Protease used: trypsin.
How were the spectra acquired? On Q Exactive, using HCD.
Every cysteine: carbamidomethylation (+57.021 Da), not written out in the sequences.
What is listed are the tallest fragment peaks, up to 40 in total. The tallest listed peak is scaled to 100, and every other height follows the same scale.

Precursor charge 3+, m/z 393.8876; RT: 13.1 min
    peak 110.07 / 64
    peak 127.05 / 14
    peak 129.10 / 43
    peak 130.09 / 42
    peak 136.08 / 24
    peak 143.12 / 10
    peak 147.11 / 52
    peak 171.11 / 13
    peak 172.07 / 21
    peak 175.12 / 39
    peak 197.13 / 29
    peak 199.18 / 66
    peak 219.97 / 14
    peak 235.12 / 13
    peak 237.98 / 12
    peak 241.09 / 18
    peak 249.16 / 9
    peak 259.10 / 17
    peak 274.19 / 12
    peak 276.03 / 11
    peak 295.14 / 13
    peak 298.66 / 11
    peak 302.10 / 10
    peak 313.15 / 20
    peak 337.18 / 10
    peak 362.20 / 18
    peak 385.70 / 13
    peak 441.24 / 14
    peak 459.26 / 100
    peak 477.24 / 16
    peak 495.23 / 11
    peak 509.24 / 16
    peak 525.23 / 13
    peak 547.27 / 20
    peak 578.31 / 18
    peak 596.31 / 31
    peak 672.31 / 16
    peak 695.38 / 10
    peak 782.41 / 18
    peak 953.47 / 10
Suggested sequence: ILGNSVHPGSAK [99%]
Explained intensity: 69%
Neutral mass: 1178.641 Da
Order taken from the database: G3-N4, G9-A11
Assignments:
110.07  immonium H
129.10  y1-H2O
130.09  y1-NH3
143.12  LG-CO internal
147.11  y1
171.11  LG internal
172.07  GN internal
199.18  a2
235.12  HP internal
241.09  GNS-H2O internal
259.10  GNS internal
298.66  y6 2+
313.15  PGSA internal
362.20  y4
441.24  y5-H2O
459.26  y5
477.24  y10 2+
578.31  y6-H2O
596.31  y6
695.38  y7
782.41  y8
953.47  y10